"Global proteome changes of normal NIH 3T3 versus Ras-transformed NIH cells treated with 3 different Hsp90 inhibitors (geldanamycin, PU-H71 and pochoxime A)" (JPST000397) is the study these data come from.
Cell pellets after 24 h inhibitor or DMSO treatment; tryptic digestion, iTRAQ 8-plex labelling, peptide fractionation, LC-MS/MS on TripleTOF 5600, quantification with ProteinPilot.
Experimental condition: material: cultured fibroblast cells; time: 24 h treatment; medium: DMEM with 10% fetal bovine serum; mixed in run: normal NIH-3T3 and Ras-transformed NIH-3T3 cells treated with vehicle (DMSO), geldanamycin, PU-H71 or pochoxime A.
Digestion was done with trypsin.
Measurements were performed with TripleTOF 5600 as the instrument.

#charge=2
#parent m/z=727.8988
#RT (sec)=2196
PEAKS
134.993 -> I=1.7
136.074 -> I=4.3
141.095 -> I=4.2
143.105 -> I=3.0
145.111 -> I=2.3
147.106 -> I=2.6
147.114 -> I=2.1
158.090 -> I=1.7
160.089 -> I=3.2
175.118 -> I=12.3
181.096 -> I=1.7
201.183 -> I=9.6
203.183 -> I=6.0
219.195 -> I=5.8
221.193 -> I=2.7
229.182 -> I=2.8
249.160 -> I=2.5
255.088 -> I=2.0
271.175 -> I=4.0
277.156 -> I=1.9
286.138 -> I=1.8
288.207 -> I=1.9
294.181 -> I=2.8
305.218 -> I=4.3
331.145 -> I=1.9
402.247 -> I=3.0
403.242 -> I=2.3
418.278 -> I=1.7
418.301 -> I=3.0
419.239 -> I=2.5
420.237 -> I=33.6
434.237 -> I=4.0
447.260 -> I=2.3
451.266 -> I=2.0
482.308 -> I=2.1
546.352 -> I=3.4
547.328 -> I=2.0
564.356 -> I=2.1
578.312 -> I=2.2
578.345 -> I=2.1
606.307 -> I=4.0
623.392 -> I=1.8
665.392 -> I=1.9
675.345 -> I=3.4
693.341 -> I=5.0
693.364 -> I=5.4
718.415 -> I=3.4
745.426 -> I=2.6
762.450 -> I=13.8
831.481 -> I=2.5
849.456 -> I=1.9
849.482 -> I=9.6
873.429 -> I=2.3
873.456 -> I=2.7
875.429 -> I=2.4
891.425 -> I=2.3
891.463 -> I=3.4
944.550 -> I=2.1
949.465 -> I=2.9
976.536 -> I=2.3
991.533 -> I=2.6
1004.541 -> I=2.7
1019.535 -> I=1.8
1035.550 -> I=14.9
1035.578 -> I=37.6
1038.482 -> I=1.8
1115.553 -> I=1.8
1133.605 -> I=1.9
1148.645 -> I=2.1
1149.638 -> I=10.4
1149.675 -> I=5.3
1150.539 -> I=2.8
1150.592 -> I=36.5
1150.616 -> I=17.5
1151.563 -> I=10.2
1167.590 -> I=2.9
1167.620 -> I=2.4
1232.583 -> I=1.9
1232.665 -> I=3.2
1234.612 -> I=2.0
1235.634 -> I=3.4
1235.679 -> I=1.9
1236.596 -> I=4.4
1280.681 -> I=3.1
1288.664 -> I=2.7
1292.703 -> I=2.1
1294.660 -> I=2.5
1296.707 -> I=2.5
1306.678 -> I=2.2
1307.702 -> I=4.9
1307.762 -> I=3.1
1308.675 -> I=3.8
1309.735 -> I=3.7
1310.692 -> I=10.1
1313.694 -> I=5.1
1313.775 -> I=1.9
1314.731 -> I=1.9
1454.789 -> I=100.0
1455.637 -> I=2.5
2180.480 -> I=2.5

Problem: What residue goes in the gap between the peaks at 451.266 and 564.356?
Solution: Measured gap 113.090 versus residue mass 113.084: a match to leucine or isoleucine (L/I).

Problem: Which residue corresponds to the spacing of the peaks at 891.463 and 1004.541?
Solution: It works out to 113.078, which fits leucine or isoleucine (L/I) (residue mass 113.084).

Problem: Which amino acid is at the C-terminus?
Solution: Arginine (R)

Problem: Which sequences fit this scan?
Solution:
#1 (+304.21)-DWSPTLYIR [99%]

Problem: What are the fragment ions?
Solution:
ion	m/z
y1	175.118
y2	288.207
y3	451.266
y4	564.356
y5	665.392
y6	762.450
y7	849.482
y8	1035.550
b1	420.237
b3	693.341
b5	891.463
b6	1004.541
b7	1167.590
b8	1280.681
y1-NH3	158.090
y2-NH3	271.175
y3-NH3	434.237
y4-NH3	547.328
y6-NH3	745.426
y7-H2O	831.481
b3-H2O	675.345
b5-H2O	873.429
a6	976.536
precursor	1454.789
int. SPT	286.138
imm Y	136.074

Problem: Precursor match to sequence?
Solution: A theoretical m/z of 727.9009 puts the error at -2.9 ppm.

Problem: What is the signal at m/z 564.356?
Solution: The ion observed at m/z 564.356 is y4. It represents the last 4 residues (LYIR), charge 1+.